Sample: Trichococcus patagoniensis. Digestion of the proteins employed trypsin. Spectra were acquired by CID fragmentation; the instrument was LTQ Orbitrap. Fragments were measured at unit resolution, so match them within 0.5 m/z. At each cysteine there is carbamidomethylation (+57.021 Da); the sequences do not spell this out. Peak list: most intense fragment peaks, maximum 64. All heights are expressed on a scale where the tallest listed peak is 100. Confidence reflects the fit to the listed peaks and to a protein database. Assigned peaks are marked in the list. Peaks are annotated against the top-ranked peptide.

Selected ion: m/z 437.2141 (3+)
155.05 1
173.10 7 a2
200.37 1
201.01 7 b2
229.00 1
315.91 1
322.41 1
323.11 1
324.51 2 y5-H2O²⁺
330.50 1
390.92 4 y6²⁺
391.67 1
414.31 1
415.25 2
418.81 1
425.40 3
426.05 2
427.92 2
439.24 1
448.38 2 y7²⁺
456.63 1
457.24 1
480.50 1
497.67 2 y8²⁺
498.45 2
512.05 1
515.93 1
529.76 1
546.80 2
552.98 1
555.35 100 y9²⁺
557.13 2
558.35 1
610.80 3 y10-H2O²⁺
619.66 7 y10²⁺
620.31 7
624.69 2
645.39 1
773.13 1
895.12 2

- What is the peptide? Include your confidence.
  1. AEDVDNEVYKK	firm, 99%

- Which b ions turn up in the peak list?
  b2.